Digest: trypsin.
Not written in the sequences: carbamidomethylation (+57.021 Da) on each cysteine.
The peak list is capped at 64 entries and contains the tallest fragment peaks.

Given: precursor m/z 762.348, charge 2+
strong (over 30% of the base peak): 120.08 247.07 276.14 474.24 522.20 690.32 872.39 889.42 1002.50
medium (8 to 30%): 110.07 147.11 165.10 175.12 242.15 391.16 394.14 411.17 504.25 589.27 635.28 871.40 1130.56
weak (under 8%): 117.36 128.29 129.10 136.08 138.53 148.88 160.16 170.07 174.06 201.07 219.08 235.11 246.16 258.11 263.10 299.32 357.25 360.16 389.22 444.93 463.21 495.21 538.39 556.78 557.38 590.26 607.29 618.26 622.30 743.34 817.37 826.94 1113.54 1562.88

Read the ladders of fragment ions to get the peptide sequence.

Precursor record: m/z 762.348 | charge 2+ | neutral mass 1522.681 Da.

The y ladder begins at 19.018 (water plus a proton) and is read from the C-terminus:
y1 175.12: +156.10 = R
y2 246.16: +71.04 = A
y4 474.24: +228.08 = possibly M + P, or N + N
y5 589.27: +115.03 = D
y6 690.32: +101.05 = T
y8 889.42: +199.10 = possibly A + Q
y9 1002.50: +113.08 = L/I
y10 1130.56: +128.06 = Q
Remaining mass between the last y ion and MH+: 393.13 = unidentified residues

b series (read from the N-terminus; start 1.007, a proton):
b2 247.07: +246.06 = possibly D + M
b3 394.14: +147.07 = F
b4 522.20: +128.06 = Q
b5 635.28: +113.08 = L/I

Combined: {246.06}FQL{199.10}TD{228.08}AR. These steps give only the mass of each gap. L = Leu or Ile.

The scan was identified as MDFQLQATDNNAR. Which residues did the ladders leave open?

246.06 = MD (calculated 246.067)
199.10 = QA (calculated 199.096)
228.08 = NN (calculated 228.086)
Total: 1522.683 Da calculated, 1522.681 Da from the precursor.

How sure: confident, 99%
Peak annotations:
* 120.08 = Imm-F
* 175.12 = y1
* 219.08 = a2
* 235.11 = int DF-28
* 242.15 = int QL
* 246.16 = y2
* 247.07 = b2
* 263.10 = int DF
* 276.14 = int FQ
* 389.22 = int FQL
* 391.16 = int DFQ
* 394.14 = b3
* 474.24 = y4
* 504.25 = int DFQL
* 522.20 = b4
* 556.78 = y10-18(2+)
* 589.27 = y5
* 607.29 = a5
* 618.26 = b5-17
* 635.28 = b5
* 690.32 = y6
* 743.34 = y7-18
* 871.40 = y8-18
* 872.39 = y8-17
* 889.42 = y8
* 1002.50 = y9
* 1130.56 = y10